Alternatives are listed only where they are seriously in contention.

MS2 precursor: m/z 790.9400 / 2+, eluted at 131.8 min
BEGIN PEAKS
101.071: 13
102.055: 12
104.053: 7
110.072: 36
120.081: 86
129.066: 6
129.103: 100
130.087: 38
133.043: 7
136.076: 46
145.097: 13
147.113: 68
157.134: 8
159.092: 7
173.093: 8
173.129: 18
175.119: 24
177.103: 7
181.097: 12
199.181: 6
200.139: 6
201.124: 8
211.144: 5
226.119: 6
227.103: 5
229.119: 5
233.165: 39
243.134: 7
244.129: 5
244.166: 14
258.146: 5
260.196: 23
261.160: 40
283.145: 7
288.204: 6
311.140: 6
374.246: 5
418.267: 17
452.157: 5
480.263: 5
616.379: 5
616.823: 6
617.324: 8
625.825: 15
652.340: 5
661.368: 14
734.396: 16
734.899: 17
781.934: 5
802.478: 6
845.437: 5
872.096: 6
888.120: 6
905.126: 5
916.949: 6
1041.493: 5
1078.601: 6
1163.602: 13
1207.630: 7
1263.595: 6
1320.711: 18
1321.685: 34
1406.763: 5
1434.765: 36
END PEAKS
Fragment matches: immonium E 102.06; immonium F 120.08; y1-H2O 129.10; y1-NH3 130.09; y1 147.11; int(VE-CO) 201.12; int(VE) 229.12; a2 233.17; int(LE) 243.13; y2 260.20; b2 261.16; b3 374.25; y4 418.27; b10-H2O++ 616.82; b10-H2O++ iso1 617.32; b10++ 625.83; b11-H2O++ 652.34; y12++ 734.40; y12++ iso1 734.90; p-H2O++ 781.93; y7 802.48; y9 1078.60; b9 1163.60; y10 1207.63; y11 1320.71; b11 1321.69; a12 1406.76; b12 1434.77
Sequence: IFLEFERVESAIK
Certainty: confident, 99%
Modified residues: none
Elemental formula: C74H117N17O21
Monoisotopic mass: 1579.8610 Da
Intensity explained: 65%
Cleavages seen: 9 of 12
Organism: Homo sapiens

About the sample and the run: Sample species: Homo sapiens. The sample: strain: K562; material: nuclear fraction; extract: total protein; method: nanoLC-MS/MS Q Exactive Plus, data-dependent. The digesting enzyme was trypsin. These are HCD spectra.